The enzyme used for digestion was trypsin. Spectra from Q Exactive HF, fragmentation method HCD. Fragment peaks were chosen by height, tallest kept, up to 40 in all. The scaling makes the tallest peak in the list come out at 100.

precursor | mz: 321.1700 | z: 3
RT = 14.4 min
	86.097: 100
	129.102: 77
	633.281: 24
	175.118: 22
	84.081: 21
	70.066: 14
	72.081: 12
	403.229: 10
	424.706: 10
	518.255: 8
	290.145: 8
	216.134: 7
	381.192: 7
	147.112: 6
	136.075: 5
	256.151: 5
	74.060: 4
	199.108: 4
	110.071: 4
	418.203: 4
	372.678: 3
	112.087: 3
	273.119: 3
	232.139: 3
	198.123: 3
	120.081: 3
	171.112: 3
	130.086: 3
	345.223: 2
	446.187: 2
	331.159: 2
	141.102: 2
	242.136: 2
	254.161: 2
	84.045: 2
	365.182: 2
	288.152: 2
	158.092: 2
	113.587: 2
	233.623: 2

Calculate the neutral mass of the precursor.
960.488 Da, calculated as (m/z − 1.00728) × 3.

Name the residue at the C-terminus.
Arginine, written R.

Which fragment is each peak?
ion	m/z
y1	175.12
y2	290.15
y3	403.23
y4	518.26
y5	633.28
y6 2+	381.19
y7 2+	424.71
y1-NH3	158.09
y2-NH3	273.12
y6-NH3 2+	372.68
internal SK-H2O	198.12
internal SK	216.13
internal SKD	331.16
internal SKDD	446.19
K-NH3 immonium	84.08
L/I immonium	86.10
R-NH3 immonium	112.09

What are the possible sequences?
1. LSKDDIDR [0.99]

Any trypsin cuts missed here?
No cut occurred after K3, so the count is 1.